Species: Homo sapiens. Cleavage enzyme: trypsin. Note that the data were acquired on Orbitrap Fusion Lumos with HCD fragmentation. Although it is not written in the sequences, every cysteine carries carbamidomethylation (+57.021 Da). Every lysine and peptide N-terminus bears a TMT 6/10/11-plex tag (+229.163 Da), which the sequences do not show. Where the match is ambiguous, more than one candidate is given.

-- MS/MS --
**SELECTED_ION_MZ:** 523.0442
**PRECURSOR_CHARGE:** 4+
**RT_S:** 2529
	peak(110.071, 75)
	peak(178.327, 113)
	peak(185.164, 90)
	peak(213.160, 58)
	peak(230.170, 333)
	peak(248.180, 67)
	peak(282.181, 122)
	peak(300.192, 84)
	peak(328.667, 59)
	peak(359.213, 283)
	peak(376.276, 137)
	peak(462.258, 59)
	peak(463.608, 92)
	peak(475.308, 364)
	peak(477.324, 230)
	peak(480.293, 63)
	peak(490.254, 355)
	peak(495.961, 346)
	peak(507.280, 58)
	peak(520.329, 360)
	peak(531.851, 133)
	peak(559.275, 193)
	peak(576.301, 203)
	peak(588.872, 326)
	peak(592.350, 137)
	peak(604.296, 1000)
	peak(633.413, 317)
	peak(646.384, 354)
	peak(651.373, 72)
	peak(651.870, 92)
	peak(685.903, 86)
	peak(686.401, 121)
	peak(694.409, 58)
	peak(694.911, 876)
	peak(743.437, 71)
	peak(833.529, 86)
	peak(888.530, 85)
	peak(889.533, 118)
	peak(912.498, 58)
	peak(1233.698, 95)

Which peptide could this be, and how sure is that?
1. EMNPPDNIKDTK (99%)

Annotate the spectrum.
b3+ 604.296, y8++ 694.911, y4++ 475.308, b2+ 490.254, y7++ 646.384, y9+++ 495.961, cleaved tag 230.170, y6++ 588.872, b1+ 359.213, y2+ 477.324, a3+ 576.301, y1+ 376.276, y3+ 592.350, y5++ 531.851, y8-NH3++ 686.401, y8+++ 463.608, y8-H2O++ 685.903, y9++ 743.437, a2+ 462.258, int. PDNIKD 912.498

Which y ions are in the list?
y1, y2, y3, y4, y5, y6, y7, y8 and y9.

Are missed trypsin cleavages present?
1, namely after K9.

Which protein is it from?
Interleukin-18 (IL18, Q14116), residues 121 to 132.